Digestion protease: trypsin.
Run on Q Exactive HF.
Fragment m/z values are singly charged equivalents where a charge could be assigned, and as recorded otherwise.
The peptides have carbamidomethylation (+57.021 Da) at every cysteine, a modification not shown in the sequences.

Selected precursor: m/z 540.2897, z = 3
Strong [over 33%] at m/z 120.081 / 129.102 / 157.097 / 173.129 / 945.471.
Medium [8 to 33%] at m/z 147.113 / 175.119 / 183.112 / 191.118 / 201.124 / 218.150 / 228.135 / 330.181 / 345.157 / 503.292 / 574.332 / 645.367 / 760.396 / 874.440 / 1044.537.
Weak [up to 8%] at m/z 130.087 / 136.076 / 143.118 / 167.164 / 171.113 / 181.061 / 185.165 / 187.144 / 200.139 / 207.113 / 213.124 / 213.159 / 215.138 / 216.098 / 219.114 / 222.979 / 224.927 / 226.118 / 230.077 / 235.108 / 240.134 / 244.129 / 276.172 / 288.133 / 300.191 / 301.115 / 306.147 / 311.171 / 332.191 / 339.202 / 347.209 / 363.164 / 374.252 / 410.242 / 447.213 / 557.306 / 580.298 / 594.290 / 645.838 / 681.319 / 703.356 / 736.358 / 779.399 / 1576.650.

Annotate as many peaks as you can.
y1 +R (175.119); y3 +AK (374.252); y4 +E (503.292); y5 +A (574.332); y6 +A (645.367); y7 +D (760.396); y8 +N (874.440); y9 +A (945.471); y10 +V (1044.537); b2 +VG (157.097); b3 +A (228.135); b6-H2O (557.306); a2 (129.102); a3 (200.139); int(VA-CO) (143.118); int(VA) (171.113); int(SI-CO) (173.129); int(SI-H2O) (183.112); int(IV-CO) (185.165); int(AF-CO) (191.118); int(SI) (201.124); int(FS-CO) (207.113); int(IV) (213.159); int(AF) (219.114); int(ND) (230.077); int(FS) (235.108); int(AFS-H2O) (288.133); int(SIV) (300.191); int(AND) (301.115); int(AFS) (306.147); int(GAFS) (363.164); imm. F (120.081)

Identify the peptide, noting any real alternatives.
VGAFSIVANDAAEAKR, 99%

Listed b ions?
b2 and b3.

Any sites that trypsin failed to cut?
The sequence shows 1: after K15.

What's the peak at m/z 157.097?
m/z 157.097: b2, the first 2 residues (VG), charge 1+.

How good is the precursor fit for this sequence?
Taking 540.2898 as the calculated m/z, the error equals -0.1 ppm.